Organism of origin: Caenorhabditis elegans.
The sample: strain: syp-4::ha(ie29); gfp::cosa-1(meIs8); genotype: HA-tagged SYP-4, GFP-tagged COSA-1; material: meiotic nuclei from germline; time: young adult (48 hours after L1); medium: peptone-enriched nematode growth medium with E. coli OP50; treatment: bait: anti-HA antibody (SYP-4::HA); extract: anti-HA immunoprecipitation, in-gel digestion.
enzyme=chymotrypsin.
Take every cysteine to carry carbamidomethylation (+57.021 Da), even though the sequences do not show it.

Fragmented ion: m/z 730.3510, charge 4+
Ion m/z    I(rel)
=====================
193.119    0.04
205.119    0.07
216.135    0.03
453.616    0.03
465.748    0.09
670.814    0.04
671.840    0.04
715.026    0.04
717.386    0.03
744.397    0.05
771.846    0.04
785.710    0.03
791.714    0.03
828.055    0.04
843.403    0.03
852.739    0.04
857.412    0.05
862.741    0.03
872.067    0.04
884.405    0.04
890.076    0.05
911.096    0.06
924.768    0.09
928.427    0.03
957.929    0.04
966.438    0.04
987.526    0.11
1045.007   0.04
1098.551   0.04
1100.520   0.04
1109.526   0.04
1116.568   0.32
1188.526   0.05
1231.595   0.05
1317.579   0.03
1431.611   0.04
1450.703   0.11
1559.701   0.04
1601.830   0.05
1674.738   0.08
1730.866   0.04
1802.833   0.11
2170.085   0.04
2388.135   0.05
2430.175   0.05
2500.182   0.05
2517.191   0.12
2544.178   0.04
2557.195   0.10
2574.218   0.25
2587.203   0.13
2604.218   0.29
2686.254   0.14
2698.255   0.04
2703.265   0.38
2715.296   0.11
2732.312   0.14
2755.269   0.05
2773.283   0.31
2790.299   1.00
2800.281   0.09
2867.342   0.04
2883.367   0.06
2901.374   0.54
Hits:
#1 KSEGSGREGGGGEENKKDEGGRGGGKGRW, 99%
PTMs: none
Chemical formula: C116H188N44O45
Calculated mass: 2917.3775 Da
Mass error: -0.9 ppm
Explained intensity: 57%
Cleavages seen: 14 of 28
Precursor neutral mass: 2917.375 Da
Peaks accounted for: {"y7": 717.386, "y10": 987.526, "y11": 1116.568, "y12": 1231.595, "y14^2": 744.397, "y15": 1601.830, "y16": 1730.866, "y23^3": 791.714, "y24": 2430.175, "y25": 2517.191, "y26": 2574.218, "y27": 2703.265, "y28": 2790.299, "b2": 216.135, "b13": 1188.526, "b14": 1317.579, "b15": 1431.611, "b16": 1559.701, "b18": 1802.833, "b19^2": 966.438, "y11-H2O": 1098.551, "y13-NH3^2": 671.840, "y22-NH3^2": 1100.520, "y25-NH3": 2500.182, "y26-NH3": 2557.195, "y27-NH3": 2686.254, "y28-NH3": 2773.283, "b16-NH3^2": 771.846, "b19-NH3^2": 957.929}